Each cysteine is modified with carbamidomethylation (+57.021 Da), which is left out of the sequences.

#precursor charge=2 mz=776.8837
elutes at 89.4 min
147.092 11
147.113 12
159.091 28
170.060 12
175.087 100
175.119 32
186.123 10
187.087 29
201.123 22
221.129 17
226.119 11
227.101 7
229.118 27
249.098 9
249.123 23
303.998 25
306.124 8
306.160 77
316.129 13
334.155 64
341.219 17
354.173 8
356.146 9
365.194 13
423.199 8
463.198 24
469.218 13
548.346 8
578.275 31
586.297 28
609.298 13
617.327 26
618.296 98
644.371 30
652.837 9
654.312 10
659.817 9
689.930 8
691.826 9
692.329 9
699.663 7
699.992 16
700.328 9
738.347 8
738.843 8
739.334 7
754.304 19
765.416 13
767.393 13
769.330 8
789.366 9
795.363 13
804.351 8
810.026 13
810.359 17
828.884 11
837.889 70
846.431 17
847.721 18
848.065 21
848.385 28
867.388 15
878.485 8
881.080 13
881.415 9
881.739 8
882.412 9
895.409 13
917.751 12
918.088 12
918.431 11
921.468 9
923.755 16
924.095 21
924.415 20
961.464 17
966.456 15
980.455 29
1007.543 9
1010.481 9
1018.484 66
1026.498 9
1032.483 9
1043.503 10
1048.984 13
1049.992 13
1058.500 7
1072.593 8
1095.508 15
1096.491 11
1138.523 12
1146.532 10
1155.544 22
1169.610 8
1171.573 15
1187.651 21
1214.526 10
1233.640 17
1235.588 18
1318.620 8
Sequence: LGFPGAQDLANM[Oxidation]FR, probability 90%
Chemical formula: C69H105N19O20S | Monoisotopic mass: 1551.7504 Da | Backbone bonds with an ion: 9 of 13 | Species: Bos taurus | Measured neutral mass: 1551.753 Da
Fragment matches:
  175.119 y1
  469.218 y3
  586.297 y11-CH4SO 2+
  609.298 y11-H2O 2+
  618.296 y11 2+
  654.312 y5
  691.826 y12 2+
  692.329 y12 2+ 13C
  767.393 y6
  882.412 y7
  1010.481 y8
  1138.523 y10
  1235.588 y11

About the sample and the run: Organism(s): Bos taurus. Sample conditions: material: testes parenchyma. The digest was prepared with trypsin. Spectra were recorded on Q Exactive using HCD fragmentation.